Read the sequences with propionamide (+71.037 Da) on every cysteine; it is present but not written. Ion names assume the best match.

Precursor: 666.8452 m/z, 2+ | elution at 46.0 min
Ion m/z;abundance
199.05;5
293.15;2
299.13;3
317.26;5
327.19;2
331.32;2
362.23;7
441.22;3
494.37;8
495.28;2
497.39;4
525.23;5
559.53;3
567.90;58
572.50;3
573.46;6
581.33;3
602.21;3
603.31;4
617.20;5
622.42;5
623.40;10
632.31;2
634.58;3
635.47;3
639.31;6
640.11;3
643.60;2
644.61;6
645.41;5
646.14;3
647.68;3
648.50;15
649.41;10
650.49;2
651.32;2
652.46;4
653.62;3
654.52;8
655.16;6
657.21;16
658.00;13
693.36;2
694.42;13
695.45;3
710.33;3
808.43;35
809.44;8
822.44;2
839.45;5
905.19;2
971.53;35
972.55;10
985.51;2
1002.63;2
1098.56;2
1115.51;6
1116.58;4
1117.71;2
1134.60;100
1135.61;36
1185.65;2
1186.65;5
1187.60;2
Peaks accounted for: 199.05 b2 | 331.32 y3 | 362.23 b3 | 494.37 y4 | 495.28 y4 13C | 497.39 a4 | 525.23 b4 | 567.90 y9^2 | 623.40 y5 | 639.31 b5 | 693.36 b6-NH3 | 694.42 y6 | 695.45 y6 13C | 710.33 b6 | 808.43 y7 | 809.44 y7 13C | 822.44 b7-NH3 | 839.45 b7 | 971.53 y8 | 972.55 y8 13C | 985.51 b8-NH3 | 1002.63 b8 | 1098.56 b9-NH3 | 1115.51 b9 | 1134.60 y9 | 1135.61 y9 13C | 1186.65 b10 | 1187.60 b10 13C
Matches:
1. VVYYNAEYLAK 0.99
Modified residues: none; Formula: C64H93N13O18; Calculated mass: 1331.6762 Da; Error: -0.2 ppm; Backbone bonds with an ion: 9 of 10; Protein's organism: Clostridioides difficile; Residues whose order the peaks leave open: none

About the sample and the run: The material is from Clostridioides difficile 630. Sample conditions: strain: 630Δerm; material: cells; extract: cytosolic protein fraction; medium: brain heart infusion (BHI) complex medium; time: late exponential phase; internal standard: 15N-labelled cells grown on 15N-CDCM. Protease: trypsin. MS2 spectra: CID, acquired on LTQ Orbitrap Velos. Expect fragment mass errors of up to 0.5 m/z.